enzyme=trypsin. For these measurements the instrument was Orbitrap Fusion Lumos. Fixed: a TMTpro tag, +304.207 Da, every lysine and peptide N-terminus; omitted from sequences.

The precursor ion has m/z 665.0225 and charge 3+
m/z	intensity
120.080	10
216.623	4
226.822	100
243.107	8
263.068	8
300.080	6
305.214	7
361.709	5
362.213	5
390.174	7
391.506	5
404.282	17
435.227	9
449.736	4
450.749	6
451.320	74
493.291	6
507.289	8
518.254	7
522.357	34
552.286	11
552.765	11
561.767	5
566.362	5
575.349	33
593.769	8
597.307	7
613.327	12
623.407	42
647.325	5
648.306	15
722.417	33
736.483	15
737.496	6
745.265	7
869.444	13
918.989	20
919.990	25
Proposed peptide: VGNFM[Oxidation]DDSAITAK - confident
Mods: oxidation on M5 | Chemical formula: C74[13C]14H143N17[15N]4O28S | Mass error: -1.3 ppm | Matched intensity: 47% | Cleavages seen: 8 of 12 | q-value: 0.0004 | Order not shown by the fragments: G2-N3, D6-A9
Annotation:
120.080	10	F immonium
216.623	4	n/a
226.822	100	n/a
243.107	8	n/a
263.068	8	internal M[Oxidation]D
300.080	6	n/a
305.214	7	tag ion
361.709	5	n/a
362.213	5	n/a
390.174	7	n/a
391.506	5	n/a
404.282	17	b1
435.227	9	n/a
449.736	4	n/a
450.749	6	n/a
451.320	74	y1
493.291	6	n/a
507.289	8	n/a
518.254	7	n/a
522.357	34	y2
552.286	11	n/a
552.765	11	n/a
561.767	5	n/a
566.362	5	n/a
575.349	33	b3
593.769	8	n/a
597.307	7	n/a
613.327	12	n/a
623.407	42	y3
647.325	5	n/a
648.306	15	n/a
722.417	33	b4
736.483	15	y4
737.496	6	n/a
745.265	7	n/a
869.444	13	b5
918.989	20	n/a
919.990	25	n/a